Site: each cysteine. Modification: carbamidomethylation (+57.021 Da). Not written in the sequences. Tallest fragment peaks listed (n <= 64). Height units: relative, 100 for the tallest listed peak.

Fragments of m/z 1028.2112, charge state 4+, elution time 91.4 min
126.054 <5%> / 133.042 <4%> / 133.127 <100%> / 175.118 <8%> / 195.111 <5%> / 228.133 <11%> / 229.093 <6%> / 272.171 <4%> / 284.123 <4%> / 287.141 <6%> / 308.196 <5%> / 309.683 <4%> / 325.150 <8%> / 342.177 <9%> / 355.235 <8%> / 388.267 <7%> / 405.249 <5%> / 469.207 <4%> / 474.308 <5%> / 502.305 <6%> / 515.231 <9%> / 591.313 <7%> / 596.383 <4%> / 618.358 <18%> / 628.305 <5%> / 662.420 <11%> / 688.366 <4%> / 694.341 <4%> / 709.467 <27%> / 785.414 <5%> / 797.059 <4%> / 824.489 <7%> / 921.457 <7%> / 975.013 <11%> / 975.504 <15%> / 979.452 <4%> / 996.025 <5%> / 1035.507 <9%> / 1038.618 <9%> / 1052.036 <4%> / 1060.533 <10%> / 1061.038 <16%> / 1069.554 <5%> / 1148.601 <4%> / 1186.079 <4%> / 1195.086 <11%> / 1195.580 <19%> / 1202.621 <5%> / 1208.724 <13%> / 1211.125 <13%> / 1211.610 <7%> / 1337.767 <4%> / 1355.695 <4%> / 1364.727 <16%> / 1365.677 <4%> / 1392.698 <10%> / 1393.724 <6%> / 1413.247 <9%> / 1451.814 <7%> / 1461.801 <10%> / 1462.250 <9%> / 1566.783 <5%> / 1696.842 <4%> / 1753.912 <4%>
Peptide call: (me2)-M(ox)LNNLTDCEDGDGGANPGDGNPK(me2)ESSPFINSTDTEK(me2)GR
Estimated probability: 40%
Also possible: anything else (prob. 60%)
Precursor neutral mass: 4108.816 Da
Explained peaks:
immonium C(cam): 133.042
y1: 175.118
y5(2+): 309.683
y3: 388.267
y5: 618.358
y22(3+): 797.059
y8: 921.457
y17(2+): 975.013
y9: 1035.507
y19-17(2+): 1052.036
y19(2+): 1060.533
y19(2+)+i: 1061.038
y10: 1148.601
y22-18(2+): 1186.079
y22(2+): 1195.086
y22(2+)+i: 1195.580
y12: 1392.698
y14: 1566.783

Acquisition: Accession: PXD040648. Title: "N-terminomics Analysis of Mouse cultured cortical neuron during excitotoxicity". Organism of origin: Mus musculus. Sample conditions: strain: C57BL/6; material: primary cortical neurons (embryonic, 7 days in vitro); medium: neurobasal medium with B27; extract: N-terminal peptide enrichment (TAILS); fraction: fraction 1. Digestion was done with trypsin. How were the spectra acquired? On LTQ Orbitrap, using HCD.